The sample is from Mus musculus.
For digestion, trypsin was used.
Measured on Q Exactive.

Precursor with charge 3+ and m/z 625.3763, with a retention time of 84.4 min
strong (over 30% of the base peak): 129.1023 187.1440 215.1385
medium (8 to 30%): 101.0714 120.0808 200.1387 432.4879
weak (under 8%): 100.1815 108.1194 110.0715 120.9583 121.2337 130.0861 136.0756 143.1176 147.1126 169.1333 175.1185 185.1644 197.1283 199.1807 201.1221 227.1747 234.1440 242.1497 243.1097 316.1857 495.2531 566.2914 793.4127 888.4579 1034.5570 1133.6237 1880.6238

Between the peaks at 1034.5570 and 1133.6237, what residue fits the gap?
A gap of 99.0667 fits valine (V), residue mass 99.0684.

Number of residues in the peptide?
17 amino acid residues.

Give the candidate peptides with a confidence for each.
TLTLIAKVIQNLANFSK (high)

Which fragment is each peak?
101.0714 (immonium Q); 120.0808 (immonium F); 129.1023 (y1-H2O); 130.0861 (y1-NH3); 147.1126 (y1); 187.1440 (a2); 197.1283 (b2-H2O); 199.1807 (LI-CO internal); 200.1387 (AK internal); 215.1385 (b2); 227.1747 (LI internal); 234.1440 (y2); 242.1497 (IQ internal); 243.1097 (QN internal); 316.1857 (b3); 495.2531 (y4); 566.2914 (y5); 793.4127 (y7); 1034.5570 (y9); 1133.6237 (y10)

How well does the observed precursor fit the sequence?
Using the theoretical m/z of 625.3752, one obtains an error of +1.8 ppm.

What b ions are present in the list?
b2 and b3.

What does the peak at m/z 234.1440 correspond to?
mz=234.1440; ion=y2; description=the last 2 residues (SK), charge 1+

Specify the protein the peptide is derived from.
Ras/Rap GTPase-activating protein SynGAP (Syngap1, F6SEU4), residues 622 to 638.